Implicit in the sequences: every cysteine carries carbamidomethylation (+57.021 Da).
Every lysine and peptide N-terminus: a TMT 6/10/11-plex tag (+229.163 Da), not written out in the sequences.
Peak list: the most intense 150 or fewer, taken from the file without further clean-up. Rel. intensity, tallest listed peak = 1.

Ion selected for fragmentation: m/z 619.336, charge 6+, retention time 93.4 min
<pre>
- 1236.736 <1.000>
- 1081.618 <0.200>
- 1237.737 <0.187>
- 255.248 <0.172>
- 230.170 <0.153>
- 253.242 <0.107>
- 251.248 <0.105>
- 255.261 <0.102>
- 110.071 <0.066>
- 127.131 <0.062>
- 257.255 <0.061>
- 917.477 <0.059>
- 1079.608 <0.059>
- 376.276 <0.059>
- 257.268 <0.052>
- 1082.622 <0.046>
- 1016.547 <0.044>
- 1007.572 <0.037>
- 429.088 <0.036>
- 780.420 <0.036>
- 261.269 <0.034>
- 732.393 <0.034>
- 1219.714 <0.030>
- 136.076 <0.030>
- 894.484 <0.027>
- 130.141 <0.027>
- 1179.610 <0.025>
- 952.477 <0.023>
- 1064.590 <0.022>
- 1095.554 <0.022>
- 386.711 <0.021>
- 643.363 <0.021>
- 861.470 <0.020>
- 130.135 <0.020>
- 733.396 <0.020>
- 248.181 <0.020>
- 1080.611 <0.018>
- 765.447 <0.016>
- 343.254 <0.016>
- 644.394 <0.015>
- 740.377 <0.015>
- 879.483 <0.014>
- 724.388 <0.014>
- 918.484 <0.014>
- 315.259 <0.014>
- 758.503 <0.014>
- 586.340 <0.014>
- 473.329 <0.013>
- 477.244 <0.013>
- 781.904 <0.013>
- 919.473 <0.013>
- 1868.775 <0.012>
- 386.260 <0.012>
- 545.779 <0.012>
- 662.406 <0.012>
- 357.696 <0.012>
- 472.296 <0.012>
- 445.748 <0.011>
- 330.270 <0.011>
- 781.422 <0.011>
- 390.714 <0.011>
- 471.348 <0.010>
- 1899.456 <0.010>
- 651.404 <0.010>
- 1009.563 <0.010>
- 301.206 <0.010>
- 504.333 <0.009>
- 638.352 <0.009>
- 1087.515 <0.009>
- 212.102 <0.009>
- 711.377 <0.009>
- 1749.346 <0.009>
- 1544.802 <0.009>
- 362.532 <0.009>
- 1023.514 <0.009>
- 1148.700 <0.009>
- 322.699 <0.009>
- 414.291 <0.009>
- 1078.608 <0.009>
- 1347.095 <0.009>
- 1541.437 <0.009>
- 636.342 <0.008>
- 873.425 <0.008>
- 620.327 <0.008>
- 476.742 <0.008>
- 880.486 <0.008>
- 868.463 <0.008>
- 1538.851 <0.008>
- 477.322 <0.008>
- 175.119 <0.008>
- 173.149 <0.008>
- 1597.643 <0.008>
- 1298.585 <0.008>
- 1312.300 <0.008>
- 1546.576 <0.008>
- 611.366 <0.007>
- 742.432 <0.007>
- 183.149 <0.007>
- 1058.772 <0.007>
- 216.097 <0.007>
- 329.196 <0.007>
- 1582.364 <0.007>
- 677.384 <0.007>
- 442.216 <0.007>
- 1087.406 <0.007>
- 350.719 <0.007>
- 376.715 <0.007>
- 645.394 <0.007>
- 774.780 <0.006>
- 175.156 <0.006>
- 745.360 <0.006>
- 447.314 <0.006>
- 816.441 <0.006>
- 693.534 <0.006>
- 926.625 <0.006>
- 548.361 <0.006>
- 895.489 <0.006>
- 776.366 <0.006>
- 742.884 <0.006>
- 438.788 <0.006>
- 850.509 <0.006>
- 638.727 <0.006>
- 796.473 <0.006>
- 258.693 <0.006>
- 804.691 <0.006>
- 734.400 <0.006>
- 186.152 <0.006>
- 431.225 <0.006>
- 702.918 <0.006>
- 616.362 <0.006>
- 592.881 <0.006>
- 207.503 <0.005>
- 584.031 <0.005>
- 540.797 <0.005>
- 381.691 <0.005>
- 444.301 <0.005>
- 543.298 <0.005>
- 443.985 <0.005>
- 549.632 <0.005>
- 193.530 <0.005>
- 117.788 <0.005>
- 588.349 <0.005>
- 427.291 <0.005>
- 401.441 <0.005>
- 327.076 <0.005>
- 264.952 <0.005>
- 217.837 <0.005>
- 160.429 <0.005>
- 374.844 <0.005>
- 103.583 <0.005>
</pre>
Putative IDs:
* ALNDHHVYLEGTLLKPNM(+15.99)VTAGHSCTK as its M+1 isotope	low, 55%
* ALNDHHVYLEGTLLKP(+15.99)NMVTAGHSCTK as its M+1 isotope	very low, 25%
* ALNDHHVYLEGTLLKPN(+0.98)M(+15.99)VTAGHSCTK	very low, 10%
Marked peaks (best match): 110.07 imm H, 127.13 reporter, 130.14 reporter, 130.14 reporter, 136.08 imm Y, 230.17 tag ion, 301.21 b1, 376.28 y1, 390.71 b5(2+), 414.29 b2, 431.23 y5(2+), 477.32 y2, 545.78 y8(2+), 643.36 b4, 711.38 b10(2+), 724.39 y4, 780.42 b5, 781.42 b5 M+1, 894.48 b14-H2O(2+), 917.48 b6, 918.48 b6 M+1, 1016.55 b7, 1179.61 b8

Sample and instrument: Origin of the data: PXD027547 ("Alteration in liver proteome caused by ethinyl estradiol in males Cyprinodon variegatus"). The sample was sourced from Cyprinodon variegatus. Sample details: run type: fraction series; material: liver; sex: male; TMT mix: 5 ethinyl estradiol 100 ng/L pools and 5 solvent control (DMSO) pools; time: 7 days exposure. The digesting enzyme was trypsin. For these measurements the instrument was LTQ Orbitrap Elite.